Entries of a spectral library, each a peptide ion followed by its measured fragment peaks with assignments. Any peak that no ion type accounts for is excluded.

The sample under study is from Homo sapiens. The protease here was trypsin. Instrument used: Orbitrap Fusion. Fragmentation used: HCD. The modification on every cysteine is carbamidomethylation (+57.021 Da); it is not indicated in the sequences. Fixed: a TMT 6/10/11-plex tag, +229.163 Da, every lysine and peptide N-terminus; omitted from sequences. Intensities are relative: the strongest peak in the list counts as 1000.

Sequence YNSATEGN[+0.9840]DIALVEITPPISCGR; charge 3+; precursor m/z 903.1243
1) 175.119;47 y_1
2) 185.128;43 internal-IA
3) 185.165;36 internal-LV-CO
4) 201.123;29 internal-IS
5) 213.160;38 internal-LV
6) 215.139;33 internal-IT
7) 229.118;76 internal-DI
8) 230.170;65 cleaved tag
9) 288.082;78 internal-GN[+0.9840]D
10) 308.197;46 internal-PPI
11) 342.202;43 internal-LVE
12) 345.172;41 y_6++
13) 393.700;94 y_7++
14) 417.125;23 internal-EGN[+0.9840]D
15) 443.248;73 internal-VEIT
16) 479.203;56 y_4
17) 507.278;36 b_2
18) 665.347;177 b_4
19) 689.339;108 y_6
20) 748.386;38 b_5-H2O
21) 749.373;26 b_5-NH3
22) 766.393;179 b_5
23) 769.367;117 y_7-NH3
24) 786.393;1000 y_7
25) 870.417;24 y_8-NH3
26) 877.423;26 b_6-H2O
27) 887.441;497 y_8
28) 895.436;276 b_6
29) 952.459;89 b_7
30) 1000.524;280 y_9
31) 1067.487;69 b_8
32) 1111.552;41 y_10-H2O
33) 1129.567;378 y_10
34) 1164.508;50 b_9-H2O
35) 1182.514;672 b_9
36) 1228.635;181 y_11
37) 1295.598;121 b_10
38) 1341.723;72 y_12
39) 1366.635;263 b_11
40) 1412.755;54 y_13
41) 1413.753;55 y_13 13C
42) 1707.831;25 b_14
Confidence: 95%

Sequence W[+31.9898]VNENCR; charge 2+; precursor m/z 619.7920
1) 112.087;98 imm R-NH3
2) 133.043;88 imm C(cam)
3) 158.092;89 y_1-NH3
4) 175.119;307 y_1
5) 230.170;662 cleaved tag
6) 318.123;156 y_2-NH3
7) 335.149;68 y_2
8) 432.165;120 y_3-NH3
9) 448.239;822 b_1
10) 449.193;285 y_3
11) 519.313;30 a_2
12) 529.298;42 b_2-H2O
13) 547.308;272 b_2
14) 578.237;60 y_4
15) 610.788;316 prec-H2O++
16) 633.354;23 a_3
17) 661.351;190 b_3
18) 675.253;71 y_5-NH3
19) 692.279;242 y_5
20) 762.398;109 a_4
21) 772.384;41 b_4-H2O
22) 774.319;56 y_6-NH3
23) 790.393;371 b_4
24) 791.343;1000 y_6
25) 876.441;37 a_5
26) 886.424;34 b_5-H2O
27) 887.412;34 b_5-NH3
28) 904.435;277 b_5
29) 1047.430;34 b_6-NH3
Confidence: 90%

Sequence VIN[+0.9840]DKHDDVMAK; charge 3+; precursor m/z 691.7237
1) 110.071;193 imm H
2) 230.170;1000 cleaved tag
3) 301.243;98 a_1
4) 329.237;232 b_1
5) 376.276;393 y_1
6) 447.313;205 y_2
7) 557.347;233 b_3
8) 578.355;185 y_3
9) 641.367;305 b_7++
10) 641.869;359 b_7++ 13C
11) 672.377;478 b_4
12) 677.424;312 y_4
13) 698.878;650 b_8++
14) 701.401;434 y_8++
15) 748.414;185 b_9++
16) 758.916;159 y_9++
17) 792.451;320 y_5
18) 813.933;126 b_10++
19) 872.976;99 y_11++
20) 873.472;191 y_11++ 13C
Confidence: 98%

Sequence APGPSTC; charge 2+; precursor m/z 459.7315
1) 133.043;113 imm C(cam)
2) 155.081;17 internal-PG
3) 179.048;563 y_1
4) 230.170;156 cleaved tag
5) 262.085;49 y_2-H2O
6) 273.212;102 a_1
7) 280.096;211 y_2
8) 301.207;363 b_1
9) 339.166;19 internal-PGPS
10) 398.260;27 b_2
11) 427.287;32 a_3
12) 455.281;1000 b_3
13) 464.181;14 y_4
14) 524.342;10 a_4
15) 552.335;16 b_4
16) 611.372;137 a_5
17) 621.356;131 b_5-H2O
18) 639.367;179 b_5
19) 712.420;91 a_6
20) 722.405;41 b_6-H2O
21) 740.414;69 b_6
Confidence: 98%

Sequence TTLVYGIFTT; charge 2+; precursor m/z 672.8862
1) 102.055;16 y_1-H2O
2) 120.066;27 y_1
3) 120.081;344 imm F
4) 136.076;208 imm Y
5) 203.103;67 y_2-H2O
6) 221.092;22 internal-YG
7) 221.113;122 y_2
8) 221.128;99 internal-FT-CO
9) 230.170;82 cleaved tag
10) 231.113;19 internal-FT-H2O
11) 249.123;124 internal-FT
12) 331.217;26 b_1
13) 350.171;72 y_3-H2O
14) 368.181;13 y_3
15) 432.266;63 b_2
16) 517.355;38 a_3
17) 527.340;19 b_3-H2O
18) 545.349;215 b_3
19) 616.425;28 a_4
20) 644.419;437 b_4
21) 779.486;19 a_5
22) 807.482;147 b_5
23) 836.510;11 a_6
24) 864.503;1000 b_6
25) 949.592;84 a_7
26) 977.589;348 b_7
27) 1096.658;19 a_8
28) 1124.656;46 b_8
Confidence: 99%